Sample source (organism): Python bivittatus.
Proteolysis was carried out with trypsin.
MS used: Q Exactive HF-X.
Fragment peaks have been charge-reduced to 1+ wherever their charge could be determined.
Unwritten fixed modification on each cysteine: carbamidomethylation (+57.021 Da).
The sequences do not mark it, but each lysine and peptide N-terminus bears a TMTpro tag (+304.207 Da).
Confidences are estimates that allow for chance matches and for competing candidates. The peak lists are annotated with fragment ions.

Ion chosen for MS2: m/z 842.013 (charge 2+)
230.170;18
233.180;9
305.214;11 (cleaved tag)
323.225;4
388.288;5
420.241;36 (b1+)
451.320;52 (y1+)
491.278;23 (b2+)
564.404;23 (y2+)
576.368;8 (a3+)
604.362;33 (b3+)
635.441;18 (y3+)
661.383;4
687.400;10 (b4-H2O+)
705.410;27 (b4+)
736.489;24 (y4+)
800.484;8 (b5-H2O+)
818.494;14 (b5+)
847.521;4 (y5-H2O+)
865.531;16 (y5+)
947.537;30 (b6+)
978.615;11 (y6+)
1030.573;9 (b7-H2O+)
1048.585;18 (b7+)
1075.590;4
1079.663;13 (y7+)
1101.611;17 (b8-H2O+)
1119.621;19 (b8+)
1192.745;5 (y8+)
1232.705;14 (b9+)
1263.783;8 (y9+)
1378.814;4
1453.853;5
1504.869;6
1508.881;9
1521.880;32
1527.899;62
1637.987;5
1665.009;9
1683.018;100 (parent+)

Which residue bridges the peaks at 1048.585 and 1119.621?
The step is 71.036; alanine (A) has residue mass 71.037 and matches it.

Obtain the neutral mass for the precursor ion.
1682.011 Da = 2 × (m/z − 1.00728).

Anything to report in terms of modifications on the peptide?
None to report.

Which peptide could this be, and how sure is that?
1) DALTLETAIK: 0.99

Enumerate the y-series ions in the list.
y1, y2, y3, y4, y5, y6, y7, y8 and y9.

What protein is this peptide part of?
Annexin (ANXA2, A0A9F2WG30), residues 39 to 48.

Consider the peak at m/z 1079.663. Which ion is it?
mz=1079.663; ion=y7+; description=the last 7 residues (TLETAIK), charge 1+

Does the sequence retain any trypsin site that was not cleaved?
None.